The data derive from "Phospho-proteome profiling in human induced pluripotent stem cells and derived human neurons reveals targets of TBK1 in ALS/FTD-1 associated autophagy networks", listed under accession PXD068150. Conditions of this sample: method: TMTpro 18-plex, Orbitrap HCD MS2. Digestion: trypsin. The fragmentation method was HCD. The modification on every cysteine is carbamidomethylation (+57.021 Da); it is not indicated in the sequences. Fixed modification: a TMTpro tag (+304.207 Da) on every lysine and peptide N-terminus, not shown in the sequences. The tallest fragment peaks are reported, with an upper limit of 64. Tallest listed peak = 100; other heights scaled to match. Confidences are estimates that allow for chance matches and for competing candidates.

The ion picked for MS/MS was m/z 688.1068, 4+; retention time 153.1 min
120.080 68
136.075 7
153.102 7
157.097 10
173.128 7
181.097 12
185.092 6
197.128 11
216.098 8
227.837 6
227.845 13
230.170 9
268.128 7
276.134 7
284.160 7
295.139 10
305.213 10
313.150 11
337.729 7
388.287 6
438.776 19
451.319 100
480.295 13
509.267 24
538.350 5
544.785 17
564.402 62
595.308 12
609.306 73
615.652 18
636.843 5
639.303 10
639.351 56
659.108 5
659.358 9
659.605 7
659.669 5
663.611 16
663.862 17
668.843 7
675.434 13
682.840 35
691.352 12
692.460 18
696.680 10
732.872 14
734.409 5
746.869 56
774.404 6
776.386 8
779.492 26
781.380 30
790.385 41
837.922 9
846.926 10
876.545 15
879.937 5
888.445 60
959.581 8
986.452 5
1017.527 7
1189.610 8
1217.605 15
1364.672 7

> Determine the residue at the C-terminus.
Lysine [K].

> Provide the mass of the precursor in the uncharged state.
2748.398 Da, from (m/z − 1.00728) × 4.

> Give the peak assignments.
- 451.319: y(1)
- 564.402: y(2)
- 692.460: y(3)
- 779.492: y(4)
- 876.545: y(5)
- 438.776: y(5)++
- 734.409: b(4)
- 1017.527: b(7)
- 509.267: b(7)++
- 544.785: b(8)++
- 1217.605: b(9)
- 609.306: b(9)++
- 1364.672: b(10)
- 682.840: b(10)++
- 746.869: b(11)++
- 790.385: b(12)++
- 846.926: b(13)++
- 675.434: y(3)-NH3
- 959.581: y(6)-H3PO4
- 480.295: y(6)-H3PO4++
- 774.404: b(5)-NH3
- 781.380: b(12)-H2O++
- 837.922: b(13)-H2O++
- 888.445: b(14)-H3PO4++
- 1189.610: a(9)
- 663.611: p-H3PO4++++
- 157.097: internal PS-CO
- 185.092: internal PS
- 216.098: internal QS
- 276.134: internal FQ
- 295.139: internal PSQ-H2O
- 313.150: internal PSQ
- 120.080: F immonium
- 305.213: whole tag
- 663.862: p-H3PO4++++ 13C

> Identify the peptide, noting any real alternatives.
SRGEGPEAEFQSLT[Phospho]PSQIK
Match confidence: near certain

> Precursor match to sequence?
Expected m/z 688.1068; deviation 0.0 ppm.